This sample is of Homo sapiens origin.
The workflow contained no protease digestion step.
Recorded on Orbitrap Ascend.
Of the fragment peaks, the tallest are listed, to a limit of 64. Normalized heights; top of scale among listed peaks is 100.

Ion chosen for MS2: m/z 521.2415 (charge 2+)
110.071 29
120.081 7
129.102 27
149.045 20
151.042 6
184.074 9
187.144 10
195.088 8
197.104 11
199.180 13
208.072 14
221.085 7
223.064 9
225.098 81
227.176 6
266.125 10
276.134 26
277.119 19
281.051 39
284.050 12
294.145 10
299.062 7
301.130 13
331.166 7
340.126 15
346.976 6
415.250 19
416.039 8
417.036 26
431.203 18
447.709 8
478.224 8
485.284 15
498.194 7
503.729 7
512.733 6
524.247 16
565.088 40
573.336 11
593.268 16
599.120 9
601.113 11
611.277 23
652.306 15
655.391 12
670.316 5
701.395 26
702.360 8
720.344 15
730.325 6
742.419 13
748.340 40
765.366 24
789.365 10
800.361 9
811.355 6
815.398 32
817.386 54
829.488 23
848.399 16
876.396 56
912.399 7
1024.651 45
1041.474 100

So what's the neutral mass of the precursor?
1040.468 Da, from (m/z − 1.00728) × 2.

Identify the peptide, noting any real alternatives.
SHDASLHQF (prob. 99%)

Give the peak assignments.
294.145 y2, 431.203 y3, 702.360 y6, 817.386 y7, 225.098 b2, 340.126 b3, 498.194 b5, 611.277 b6, 748.340 b7, 876.396 b8, 276.134 y2-H2O, 277.119 y2-NH3, 800.361 y7-NH3, 593.268 b6-H2O, 730.325 b7-H2O, 197.104 a2, 720.344 a7, 848.399 a8, 512.733 parent-NH3²⁺, 1041.474 parent, 110.071 immonium H, 120.081 immonium F